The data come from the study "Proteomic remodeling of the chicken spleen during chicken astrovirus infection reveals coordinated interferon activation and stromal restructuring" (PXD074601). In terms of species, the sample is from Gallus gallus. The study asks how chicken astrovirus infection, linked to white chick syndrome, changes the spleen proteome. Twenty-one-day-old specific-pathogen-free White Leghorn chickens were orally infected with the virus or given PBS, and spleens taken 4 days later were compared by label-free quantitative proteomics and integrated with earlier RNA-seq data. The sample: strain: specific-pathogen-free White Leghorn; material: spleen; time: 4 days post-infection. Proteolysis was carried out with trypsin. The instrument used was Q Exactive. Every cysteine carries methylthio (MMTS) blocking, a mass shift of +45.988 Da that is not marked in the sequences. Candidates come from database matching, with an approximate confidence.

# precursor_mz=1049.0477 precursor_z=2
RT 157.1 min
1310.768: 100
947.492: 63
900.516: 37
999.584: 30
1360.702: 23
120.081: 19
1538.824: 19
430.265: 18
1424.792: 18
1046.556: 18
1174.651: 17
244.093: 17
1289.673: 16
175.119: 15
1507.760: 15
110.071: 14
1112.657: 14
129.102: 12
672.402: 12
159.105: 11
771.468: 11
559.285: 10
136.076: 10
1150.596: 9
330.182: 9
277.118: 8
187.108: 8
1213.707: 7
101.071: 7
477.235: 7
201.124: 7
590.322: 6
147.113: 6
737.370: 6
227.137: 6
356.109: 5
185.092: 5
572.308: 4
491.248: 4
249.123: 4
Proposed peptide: SVDQENNPTLVEVLEGVVR
Chance of being right: 0.99
Monoisotopic mass: 2096.0750 Da | Precursor mass error: +2.8 ppm | Cleavages seen: 11 of 18 | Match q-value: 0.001 | Source protein: Transportin-3 (TNPO3, A0A8V0XRY4) | Species: Gallus gallus | Measured neutral mass: 2096.081 Da | Order not fixed by the main ion series: S1-V2, D3-E5, L14-V18
Peaks accounted for:
- 101.071: imm Q
- 175.119: y1
- 187.108: b2
- 244.093: DQ internal
- 672.402: y6
- 771.468: y7
- 900.516: y8
- 947.492: y17-NH3²⁺
- 999.584: y9
- 1112.657: y10
- 1213.707: y11
- 1310.768: y12
- 1424.792: y13
- 1538.824: y14
Probably co-isolated: VTFELFADKVPITAENFR (2+, m/z 1049.05): b2 201.124, b4 477.235, y9 1046.556, y10 1174.651, y11 1289.673